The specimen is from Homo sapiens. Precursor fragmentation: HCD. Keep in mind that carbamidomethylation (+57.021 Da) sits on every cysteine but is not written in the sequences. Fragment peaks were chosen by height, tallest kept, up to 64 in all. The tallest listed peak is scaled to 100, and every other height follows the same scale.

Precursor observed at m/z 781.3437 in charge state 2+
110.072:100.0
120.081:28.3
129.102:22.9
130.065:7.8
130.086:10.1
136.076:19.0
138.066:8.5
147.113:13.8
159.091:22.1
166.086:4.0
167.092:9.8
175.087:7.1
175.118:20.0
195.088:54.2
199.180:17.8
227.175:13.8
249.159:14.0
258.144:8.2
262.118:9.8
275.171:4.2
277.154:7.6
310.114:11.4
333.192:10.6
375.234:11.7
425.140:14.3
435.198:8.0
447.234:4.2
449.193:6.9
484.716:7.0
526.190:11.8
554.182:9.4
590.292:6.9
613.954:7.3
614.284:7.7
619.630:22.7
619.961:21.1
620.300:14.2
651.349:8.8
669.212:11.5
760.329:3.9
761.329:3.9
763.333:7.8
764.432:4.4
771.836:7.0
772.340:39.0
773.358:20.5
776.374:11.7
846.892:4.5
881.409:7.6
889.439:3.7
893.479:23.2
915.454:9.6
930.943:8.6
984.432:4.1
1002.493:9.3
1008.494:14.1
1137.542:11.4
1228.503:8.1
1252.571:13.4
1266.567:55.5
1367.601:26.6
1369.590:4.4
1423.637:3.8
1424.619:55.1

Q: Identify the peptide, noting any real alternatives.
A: HGDDEDELFESIR
Reliability: high, 99%

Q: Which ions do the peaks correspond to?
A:
m/z 110.072: imm. H
m/z 120.081: imm. F
m/z 167.092: a2
m/z 175.118: y1
m/z 195.088: b2
m/z 310.114: b3
m/z 375.234: y3
m/z 425.140: b4
m/z 447.234: y7^2
m/z 526.190: a5
m/z 554.182: b5
m/z 651.349: y5
m/z 669.212: b6
m/z 764.432: y6
m/z 772.340: prec-18^2
m/z 893.479: y7
m/z 1008.494: y8
m/z 1137.542: y9
m/z 1252.571: y10
m/z 1367.601: y11
m/z 1424.619: y12